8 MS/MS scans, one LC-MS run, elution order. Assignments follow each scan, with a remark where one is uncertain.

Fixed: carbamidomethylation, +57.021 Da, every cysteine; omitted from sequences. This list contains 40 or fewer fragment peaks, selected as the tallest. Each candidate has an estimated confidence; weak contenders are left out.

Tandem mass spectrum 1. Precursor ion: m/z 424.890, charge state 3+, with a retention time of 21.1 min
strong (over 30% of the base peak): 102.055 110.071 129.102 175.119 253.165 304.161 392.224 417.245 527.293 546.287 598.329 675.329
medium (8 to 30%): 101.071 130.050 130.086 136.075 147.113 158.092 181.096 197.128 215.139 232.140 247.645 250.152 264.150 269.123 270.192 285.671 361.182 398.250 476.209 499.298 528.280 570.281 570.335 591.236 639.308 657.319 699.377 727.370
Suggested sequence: LAQEREELER, 60% or LAQREEELER, 20%
Two adjacent residues could be the other way round.
What each peak is, taking the likeliest candidate: [(175.119, "y1"), (304.161, "y2"), (417.245, "y3"), (546.287, "y4"), (675.329, "y5"), (598.329, "b5"), (727.370, "b6"), (158.092, "y1-NH3"), (528.280, "y4-H2O"), (657.319, "y5-H2O"), (570.335, "a5"), (699.377, "a6"), (101.071, "imm Q"), (102.055, "imm E")]

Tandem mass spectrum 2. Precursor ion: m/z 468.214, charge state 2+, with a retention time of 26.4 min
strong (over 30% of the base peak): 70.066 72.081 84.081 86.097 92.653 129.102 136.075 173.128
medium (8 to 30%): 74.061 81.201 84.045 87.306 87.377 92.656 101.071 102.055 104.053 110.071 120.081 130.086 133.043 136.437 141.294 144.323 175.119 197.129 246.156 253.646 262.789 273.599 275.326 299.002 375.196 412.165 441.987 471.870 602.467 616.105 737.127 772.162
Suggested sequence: no peptide assigned

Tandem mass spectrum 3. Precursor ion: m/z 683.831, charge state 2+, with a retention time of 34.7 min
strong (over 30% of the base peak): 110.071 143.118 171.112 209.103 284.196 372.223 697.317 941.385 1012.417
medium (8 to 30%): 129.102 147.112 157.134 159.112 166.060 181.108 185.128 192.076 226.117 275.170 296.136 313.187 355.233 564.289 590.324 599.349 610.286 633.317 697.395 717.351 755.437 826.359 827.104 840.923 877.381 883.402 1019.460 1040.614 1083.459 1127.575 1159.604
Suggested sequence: no reliable match

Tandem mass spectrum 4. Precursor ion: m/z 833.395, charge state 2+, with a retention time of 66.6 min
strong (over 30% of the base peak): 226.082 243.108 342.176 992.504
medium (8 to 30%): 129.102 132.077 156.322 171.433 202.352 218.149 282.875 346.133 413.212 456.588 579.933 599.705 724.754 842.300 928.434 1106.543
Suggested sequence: no peptide assigned

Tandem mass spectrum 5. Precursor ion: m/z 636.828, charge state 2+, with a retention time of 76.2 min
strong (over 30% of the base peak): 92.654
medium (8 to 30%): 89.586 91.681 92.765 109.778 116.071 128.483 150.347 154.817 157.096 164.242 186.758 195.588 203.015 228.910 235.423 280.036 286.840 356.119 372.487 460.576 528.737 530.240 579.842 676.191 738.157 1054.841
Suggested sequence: unknown

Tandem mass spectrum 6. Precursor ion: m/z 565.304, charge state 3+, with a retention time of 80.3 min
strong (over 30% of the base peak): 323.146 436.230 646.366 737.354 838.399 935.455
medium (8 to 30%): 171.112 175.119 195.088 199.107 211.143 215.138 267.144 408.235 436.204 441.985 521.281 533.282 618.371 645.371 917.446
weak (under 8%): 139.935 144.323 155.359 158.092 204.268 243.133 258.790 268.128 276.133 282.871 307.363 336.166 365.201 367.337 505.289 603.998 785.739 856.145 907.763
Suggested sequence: unassigned

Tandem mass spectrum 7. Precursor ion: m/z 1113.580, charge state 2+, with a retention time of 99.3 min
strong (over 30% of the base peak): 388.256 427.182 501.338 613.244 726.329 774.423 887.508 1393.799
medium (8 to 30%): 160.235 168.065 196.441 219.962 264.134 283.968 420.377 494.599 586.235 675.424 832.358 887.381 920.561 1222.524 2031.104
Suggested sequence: none found

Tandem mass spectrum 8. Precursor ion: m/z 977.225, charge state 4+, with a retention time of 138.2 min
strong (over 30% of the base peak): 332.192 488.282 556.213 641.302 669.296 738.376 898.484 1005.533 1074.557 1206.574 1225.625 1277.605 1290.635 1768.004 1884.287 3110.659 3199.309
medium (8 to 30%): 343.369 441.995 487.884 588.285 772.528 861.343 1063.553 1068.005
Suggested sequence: unassigned

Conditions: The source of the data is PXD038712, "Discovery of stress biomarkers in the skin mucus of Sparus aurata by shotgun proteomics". The material is from Sparus aurata. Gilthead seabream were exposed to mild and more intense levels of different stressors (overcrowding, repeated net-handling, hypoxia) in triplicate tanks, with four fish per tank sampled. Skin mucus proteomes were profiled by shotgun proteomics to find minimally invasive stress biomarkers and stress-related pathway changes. Sample conditions: material: skin mucus; treatment: hypoxia. The protein sample was treated with trypsin for digestion. For these measurements the instrument was Q Exactive.